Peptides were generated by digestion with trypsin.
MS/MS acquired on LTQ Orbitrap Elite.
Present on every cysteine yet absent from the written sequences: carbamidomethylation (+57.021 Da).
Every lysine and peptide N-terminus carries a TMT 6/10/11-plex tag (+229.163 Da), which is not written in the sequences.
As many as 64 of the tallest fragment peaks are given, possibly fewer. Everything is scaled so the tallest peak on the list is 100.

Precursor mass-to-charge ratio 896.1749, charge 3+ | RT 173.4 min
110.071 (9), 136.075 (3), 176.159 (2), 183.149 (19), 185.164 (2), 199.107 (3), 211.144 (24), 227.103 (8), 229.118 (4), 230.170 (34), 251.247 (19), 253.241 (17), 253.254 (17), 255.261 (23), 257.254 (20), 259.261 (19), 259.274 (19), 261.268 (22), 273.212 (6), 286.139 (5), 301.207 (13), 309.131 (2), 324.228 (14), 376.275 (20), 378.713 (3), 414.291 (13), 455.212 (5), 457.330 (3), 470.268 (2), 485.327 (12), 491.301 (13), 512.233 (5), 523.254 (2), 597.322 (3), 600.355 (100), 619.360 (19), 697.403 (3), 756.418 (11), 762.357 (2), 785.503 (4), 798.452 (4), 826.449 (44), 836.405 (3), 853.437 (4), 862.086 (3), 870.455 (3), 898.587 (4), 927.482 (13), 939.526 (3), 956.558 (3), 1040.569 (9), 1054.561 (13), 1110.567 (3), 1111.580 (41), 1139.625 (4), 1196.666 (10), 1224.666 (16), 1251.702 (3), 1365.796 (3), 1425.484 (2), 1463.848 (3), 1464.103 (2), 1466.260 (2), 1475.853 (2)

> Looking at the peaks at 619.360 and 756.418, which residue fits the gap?
The gap comes to 137.058. The residue that fits is histidine (H), residue mass 137.059.

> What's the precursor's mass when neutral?
The calculation (m/z − 1.00728) × 3 returns 2685.503 Da.

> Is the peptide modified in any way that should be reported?
Modifications to report: none.

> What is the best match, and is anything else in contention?
ALADPELDGLPLLVLGNHQDK (confident, 99%)

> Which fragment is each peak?
y1 at 376.28, y2 at 491.30, y3 at 619.36, y4 at 756.42, y4++ at 378.71, y5 at 870.46, y6 at 927.48, y7 at 1040.57, y8 at 1139.63, y10 at 1365.80, b1 at 301.21, b2 at 414.29, b3 at 485.33, b4 at 600.36, b5 at 697.40, b6 at 826.45, b7 at 939.53, b8 at 1054.56, b9 at 1111.58, b10 at 1224.67, y5-NH3 at 853.44, a1 at 273.21, a3 at 457.33, a6 at 798.45, a10 at 1196.67, internal LP-CO at 183.15, internal PE-CO at 199.11, internal LP at 211.14, internal PE at 227.10, internal LD at 229.12, internal LDG at 286.14, internal GNH at 309.13, internal LPL at 324.23, internal DPEL at 455.21, internal PELDG at 512.23, imm. H at 110.07, tag ion at 230.17

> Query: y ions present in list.
y1, y2, y3, y4, y5, y6, y7, y8 and y10.

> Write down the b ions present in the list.
b1, b2, b3, b4, b5, b6, b7, b8, b9 and b10.

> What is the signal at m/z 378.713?
You are looking at y4++ at m/z 378.713, which corresponds to the last 4 residues (HQDK), charge 2+.